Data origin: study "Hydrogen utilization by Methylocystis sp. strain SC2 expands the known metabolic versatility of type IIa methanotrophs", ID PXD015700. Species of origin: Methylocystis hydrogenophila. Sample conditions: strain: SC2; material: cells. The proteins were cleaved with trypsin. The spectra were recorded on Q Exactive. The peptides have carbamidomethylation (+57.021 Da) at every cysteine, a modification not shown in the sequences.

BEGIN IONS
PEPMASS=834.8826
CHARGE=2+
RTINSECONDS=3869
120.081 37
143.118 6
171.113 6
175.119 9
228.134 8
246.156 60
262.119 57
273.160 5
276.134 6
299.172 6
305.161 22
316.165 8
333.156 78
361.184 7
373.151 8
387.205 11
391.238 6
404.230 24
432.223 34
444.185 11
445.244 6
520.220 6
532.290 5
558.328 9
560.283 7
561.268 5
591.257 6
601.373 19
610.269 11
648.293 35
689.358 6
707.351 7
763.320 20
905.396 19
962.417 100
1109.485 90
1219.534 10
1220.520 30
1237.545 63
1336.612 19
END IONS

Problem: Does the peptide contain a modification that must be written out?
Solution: Modifications to report: none.

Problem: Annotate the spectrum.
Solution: {"y_1+": 175.119, "y_2+": 246.156, "y_3+": 361.184, "y_5+": 561.268, "y_6+": 648.293, "y_7+": 763.320, "y_9+": 905.396, "y_10+": 962.417, "y_11+": 1109.485, "y_13+": 1336.612, "b_3+": 262.119, "b_4+": 333.156, "b_5+": 432.223, "b_6+": 560.283, "b_7+": 707.351, "b_13+": 1237.545, "y_12-H2O++": 610.269, "b_13-H2O+": 1219.534, "b_13-NH3+": 1220.520, "a_4+": 305.161, "a_5+": 404.230, "a_6+": 532.290, "internal-AV-CO": 143.118, "internal-AV": 171.113, "internal-VQ": 228.134, "internal-QF": 276.134, "internal-AVQ": 299.172, "immonium F": 120.081}

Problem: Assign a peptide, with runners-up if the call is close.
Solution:
  GGFAVQFGAADSEADAR (99%)

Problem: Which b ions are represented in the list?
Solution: b3, b4, b5, b6, b7 and b13.